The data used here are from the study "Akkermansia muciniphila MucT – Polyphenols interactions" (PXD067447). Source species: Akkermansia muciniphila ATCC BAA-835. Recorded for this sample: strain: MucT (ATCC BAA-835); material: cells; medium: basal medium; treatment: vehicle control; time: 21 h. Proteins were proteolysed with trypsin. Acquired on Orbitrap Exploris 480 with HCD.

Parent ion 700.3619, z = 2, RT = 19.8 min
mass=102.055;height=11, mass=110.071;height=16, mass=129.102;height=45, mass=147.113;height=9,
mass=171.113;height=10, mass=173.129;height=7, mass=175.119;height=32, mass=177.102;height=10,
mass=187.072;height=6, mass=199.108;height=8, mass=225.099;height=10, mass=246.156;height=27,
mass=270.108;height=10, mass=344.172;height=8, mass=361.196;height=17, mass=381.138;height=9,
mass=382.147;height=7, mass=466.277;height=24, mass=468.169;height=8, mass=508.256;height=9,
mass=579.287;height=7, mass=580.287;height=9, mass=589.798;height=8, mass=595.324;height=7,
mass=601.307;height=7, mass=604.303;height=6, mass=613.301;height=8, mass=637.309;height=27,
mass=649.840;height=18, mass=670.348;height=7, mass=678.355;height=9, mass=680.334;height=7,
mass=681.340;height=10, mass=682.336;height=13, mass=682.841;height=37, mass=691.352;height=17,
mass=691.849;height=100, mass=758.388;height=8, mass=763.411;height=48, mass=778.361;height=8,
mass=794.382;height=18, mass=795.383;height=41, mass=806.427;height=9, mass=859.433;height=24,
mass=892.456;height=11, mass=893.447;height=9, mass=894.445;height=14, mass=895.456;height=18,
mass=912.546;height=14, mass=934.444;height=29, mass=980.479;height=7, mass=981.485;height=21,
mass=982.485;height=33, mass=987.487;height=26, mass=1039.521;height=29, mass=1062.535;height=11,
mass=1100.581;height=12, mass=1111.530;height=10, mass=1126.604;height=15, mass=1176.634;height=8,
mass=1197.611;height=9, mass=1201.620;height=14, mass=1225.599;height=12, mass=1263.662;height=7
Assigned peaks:
691.849  parent-NH3 2+
763.411  y6
175.119  y1
934.444  b8
1039.521  y8
637.309  b5
466.277  y3
691.352  parent-H2O 2+
361.196  b3
1225.599  b10
892.456  y7
1062.535  b9
102.055  E immonium
177.102  a2
580.287  internal-FRFE
1197.611  a10
613.301  b10 2+
344.172  b3-NH3
589.798  y9-NH3 2+
595.324  y4
604.303  b10-H2O 2+
Candidate peptides:
#1 GFRFEPAEKYR, 99%
Mods: none
Calculated mass: 1398.7044 Da
Mass error: +3.4 ppm
Explained intensity: 41%
Bonds covered: 7 of 10
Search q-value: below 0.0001
Protein's organism: Akkermansia muciniphila
Neutral mass: 1398.709 Da
Looks chimeric with: EGTESVNTAFDAR [z=2] - b2 187.072, y2 246.156, y5 579.287, y6 680.334, y7 794.382, y8 893.447, y9 980.479